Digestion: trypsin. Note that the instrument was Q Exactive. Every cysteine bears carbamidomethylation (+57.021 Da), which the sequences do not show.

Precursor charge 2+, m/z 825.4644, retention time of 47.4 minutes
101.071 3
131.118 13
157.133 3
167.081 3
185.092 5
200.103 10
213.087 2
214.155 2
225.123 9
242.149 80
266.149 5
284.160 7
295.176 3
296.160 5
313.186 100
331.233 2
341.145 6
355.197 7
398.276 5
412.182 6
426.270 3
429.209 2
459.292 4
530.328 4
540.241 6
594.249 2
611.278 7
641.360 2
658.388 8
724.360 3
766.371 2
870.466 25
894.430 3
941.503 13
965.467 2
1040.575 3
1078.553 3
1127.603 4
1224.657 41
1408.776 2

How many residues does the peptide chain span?
Length: 16 residues.

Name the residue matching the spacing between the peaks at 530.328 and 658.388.
Observed 128.060, residue mass 128.059, matched to glutamine (Q).

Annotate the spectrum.
101.071: Q immonium
167.081: internal PS-H2O
185.092: internal PS
200.103: internal QA
213.087: internal PD
214.155: a2
225.123: b2-NH3
242.149: b2
266.149: internal PSV-H2O
284.160: internal PSV
295.176: b3-H2O
296.160: b3-NH3
313.186: b3
331.233: y3
341.145: internal PDQ
355.197: internal PSVA
398.276: a4
412.182: internal APDQ
426.270: b4
459.292: y4
530.328: y5
540.241: internal PDQAQ
611.278: internal PDQAQA
641.360: y6-NH3
658.388: y6
870.466: y8
941.503: y9
1040.575: y10
1127.603: y11
1224.657: y12
1408.776: y14

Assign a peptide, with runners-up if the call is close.
IQALPSVAPDQAQALK
Confidence in the match: confident, 99%
Other candidates: -